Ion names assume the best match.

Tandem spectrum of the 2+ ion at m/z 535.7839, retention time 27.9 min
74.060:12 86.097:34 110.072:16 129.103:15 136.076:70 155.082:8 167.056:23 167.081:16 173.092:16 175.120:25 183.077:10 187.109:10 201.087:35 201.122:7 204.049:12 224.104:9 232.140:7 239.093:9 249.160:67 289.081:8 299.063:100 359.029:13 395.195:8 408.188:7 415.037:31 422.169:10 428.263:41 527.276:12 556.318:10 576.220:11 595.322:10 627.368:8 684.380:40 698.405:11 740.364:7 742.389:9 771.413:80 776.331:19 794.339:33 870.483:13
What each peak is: 175.120 is y1 +R | 232.140 is y2 +G | 428.263 is y4 +PV | 556.318 is y5 +Q | 627.368 is y6 +A | 684.380 is y7 +G | 771.413 is y8 +S | 870.483 is y9 +V | 201.087 is b2 +EA | 740.364 is b8 | 183.077 is b2-H2O | 173.092 is a2 | 527.276 is parent-NH3++
Call: EAVSGAQPVGR
Reliability: confident, 99%
Other contenders: none
Molecular formula: C44H75N15O16
Precursor error: +1.5 ppm
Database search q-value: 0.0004
Source protein: Zinc finger protein 346 (ZNF346, Q9UL40)
Taxon: Homo sapiens
Order not fixed by the main ion series: E1-A2

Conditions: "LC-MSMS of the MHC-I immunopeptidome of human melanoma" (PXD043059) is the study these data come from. The sample was obtained from Homo sapiens. Sample details: extract: MHC class I immunoprecipitated peptides. A protease was not used on the sample before the peptides were measured. Spectra were acquired on orbitrap.